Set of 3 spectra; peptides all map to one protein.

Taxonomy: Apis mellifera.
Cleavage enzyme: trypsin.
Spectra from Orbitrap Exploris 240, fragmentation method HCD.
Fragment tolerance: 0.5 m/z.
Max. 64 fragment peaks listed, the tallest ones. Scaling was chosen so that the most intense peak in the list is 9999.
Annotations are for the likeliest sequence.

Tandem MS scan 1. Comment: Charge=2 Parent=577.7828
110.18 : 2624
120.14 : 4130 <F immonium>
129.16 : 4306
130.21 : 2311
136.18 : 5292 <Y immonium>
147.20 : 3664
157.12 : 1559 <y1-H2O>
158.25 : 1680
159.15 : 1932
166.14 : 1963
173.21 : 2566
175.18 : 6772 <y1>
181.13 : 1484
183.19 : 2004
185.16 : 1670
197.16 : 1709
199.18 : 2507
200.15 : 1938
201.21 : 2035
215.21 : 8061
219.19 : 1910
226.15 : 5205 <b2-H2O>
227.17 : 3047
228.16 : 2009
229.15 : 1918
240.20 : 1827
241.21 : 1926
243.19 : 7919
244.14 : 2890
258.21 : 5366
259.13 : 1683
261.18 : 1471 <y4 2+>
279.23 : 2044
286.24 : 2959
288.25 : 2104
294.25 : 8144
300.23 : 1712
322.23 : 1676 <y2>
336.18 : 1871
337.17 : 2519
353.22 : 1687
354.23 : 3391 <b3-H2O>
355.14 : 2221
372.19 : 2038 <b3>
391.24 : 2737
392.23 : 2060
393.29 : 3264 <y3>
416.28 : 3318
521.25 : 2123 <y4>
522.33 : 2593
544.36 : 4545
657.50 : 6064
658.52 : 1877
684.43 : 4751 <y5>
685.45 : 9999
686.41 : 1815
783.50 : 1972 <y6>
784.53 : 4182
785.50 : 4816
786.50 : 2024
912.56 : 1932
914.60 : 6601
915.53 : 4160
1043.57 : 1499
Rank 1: ENQVYQAFR (99%)

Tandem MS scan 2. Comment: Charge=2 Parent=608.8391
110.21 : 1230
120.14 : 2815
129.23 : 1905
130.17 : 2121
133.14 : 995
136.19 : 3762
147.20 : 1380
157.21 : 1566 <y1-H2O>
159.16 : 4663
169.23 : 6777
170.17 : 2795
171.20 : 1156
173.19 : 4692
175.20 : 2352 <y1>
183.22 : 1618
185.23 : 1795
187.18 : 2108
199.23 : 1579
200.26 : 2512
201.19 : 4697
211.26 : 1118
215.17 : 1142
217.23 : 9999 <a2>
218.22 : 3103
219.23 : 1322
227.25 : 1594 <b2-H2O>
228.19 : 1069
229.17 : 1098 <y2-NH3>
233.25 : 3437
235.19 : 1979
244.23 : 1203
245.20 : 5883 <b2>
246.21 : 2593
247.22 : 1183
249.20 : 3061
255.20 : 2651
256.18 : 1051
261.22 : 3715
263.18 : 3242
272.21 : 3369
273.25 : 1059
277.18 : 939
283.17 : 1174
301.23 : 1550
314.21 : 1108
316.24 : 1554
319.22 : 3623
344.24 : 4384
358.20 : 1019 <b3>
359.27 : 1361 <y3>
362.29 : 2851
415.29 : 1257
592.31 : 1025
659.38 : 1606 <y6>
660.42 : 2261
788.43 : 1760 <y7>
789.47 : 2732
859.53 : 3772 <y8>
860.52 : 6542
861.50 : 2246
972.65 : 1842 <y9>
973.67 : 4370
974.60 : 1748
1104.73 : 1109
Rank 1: IMIAESVNIAR (99%)

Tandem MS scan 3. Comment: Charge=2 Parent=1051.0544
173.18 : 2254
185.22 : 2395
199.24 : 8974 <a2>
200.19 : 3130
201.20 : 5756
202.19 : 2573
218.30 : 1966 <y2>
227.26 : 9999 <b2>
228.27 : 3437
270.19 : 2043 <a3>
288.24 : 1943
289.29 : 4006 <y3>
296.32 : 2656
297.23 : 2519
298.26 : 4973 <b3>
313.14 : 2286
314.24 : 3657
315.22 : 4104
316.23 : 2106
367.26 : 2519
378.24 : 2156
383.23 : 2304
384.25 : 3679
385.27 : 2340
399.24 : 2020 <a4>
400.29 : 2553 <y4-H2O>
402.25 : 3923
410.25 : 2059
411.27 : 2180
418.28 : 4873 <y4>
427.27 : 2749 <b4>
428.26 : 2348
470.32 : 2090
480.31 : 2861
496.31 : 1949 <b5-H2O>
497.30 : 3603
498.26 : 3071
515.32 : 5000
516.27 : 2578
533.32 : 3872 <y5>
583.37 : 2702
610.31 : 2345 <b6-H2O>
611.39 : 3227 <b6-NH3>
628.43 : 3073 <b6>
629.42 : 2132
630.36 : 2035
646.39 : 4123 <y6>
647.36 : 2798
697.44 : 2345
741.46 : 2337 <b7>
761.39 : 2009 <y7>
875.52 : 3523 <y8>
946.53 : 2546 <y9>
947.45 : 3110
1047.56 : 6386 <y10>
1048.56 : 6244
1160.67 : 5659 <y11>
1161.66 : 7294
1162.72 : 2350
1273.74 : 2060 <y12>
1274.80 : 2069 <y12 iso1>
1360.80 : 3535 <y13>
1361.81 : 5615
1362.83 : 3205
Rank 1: LLAESNLSIITANDLDEAAK (99%)

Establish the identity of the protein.
Succinate--CoA ligase [GDP-forming] subunit beta, mitochondrial (LOC725169, A0A7M7L8V2).